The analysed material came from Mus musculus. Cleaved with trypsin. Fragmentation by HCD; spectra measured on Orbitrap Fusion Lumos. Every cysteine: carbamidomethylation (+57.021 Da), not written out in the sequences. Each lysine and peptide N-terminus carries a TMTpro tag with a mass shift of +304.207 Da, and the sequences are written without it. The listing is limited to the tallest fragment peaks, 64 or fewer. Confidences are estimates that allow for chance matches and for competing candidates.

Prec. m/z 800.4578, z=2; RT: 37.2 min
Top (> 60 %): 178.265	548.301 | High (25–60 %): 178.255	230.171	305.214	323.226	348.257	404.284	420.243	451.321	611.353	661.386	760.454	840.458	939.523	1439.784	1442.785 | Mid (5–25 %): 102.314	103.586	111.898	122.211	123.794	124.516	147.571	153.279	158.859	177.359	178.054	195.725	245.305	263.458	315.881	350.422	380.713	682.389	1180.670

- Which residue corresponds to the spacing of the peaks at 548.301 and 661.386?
  Spacing 113.085 -> leucine or isoleucine (L/I), residue mass 113.084.

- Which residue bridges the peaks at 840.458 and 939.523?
  Subtraction gives 99.065, which matches the residue mass of valine (V) (99.068).

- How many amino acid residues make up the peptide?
  Residue count: 10.

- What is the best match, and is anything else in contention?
  DGAIVGTACK
Confidence: near certain

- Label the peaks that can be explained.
  305.21 -> whole tag, 420.24 -> b1, 451.32 -> y1, 548.30 -> b3, 611.35 -> y2, 661.39 -> b4, 682.39 -> y3, 760.45 -> b5, 840.46 -> y5, 939.52 -> y6, 1180.67 -> y9